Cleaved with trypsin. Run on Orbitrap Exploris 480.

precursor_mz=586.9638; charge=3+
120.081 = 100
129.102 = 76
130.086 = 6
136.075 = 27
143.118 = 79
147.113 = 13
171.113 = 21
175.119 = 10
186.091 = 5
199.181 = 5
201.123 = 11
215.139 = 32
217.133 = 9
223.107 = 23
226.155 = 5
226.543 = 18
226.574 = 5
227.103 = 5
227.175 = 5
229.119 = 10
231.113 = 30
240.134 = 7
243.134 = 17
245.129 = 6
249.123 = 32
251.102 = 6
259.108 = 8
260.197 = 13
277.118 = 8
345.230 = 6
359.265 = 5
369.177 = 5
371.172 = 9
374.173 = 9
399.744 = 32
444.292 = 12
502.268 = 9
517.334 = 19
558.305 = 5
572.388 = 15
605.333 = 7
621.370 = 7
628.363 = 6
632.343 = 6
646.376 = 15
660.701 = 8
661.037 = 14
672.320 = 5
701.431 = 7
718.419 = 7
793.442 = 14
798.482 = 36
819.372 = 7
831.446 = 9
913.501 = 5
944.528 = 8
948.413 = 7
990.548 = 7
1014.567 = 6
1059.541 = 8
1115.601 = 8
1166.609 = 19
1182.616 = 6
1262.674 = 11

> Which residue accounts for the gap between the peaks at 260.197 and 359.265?
The separation is 99.068, consistent with valine (V) at residue mass 99.068.

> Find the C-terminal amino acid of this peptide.
Lysine (K)

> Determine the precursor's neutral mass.
Neutral mass: 1757.870 Da; formula: (m/z − 1.00728) × 3.

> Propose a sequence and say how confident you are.
EFGMKPFEFEGTVLK
How sure: secure, 99%
Could also be: none close

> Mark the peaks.
147.11  y1
260.20  y2
359.27  y3
517.33  y5
646.38  y6
793.44  y7
1166.61  y10
277.12  b2
129.10  y1-H2O
130.09  y1-NH3
628.36  y6-H2O
259.11  b2-H2O
672.32  b6-H2O
249.12  a2
374.17  PFE internal
502.27  KPFE internal
120.08  Imm-F

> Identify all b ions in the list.
b2.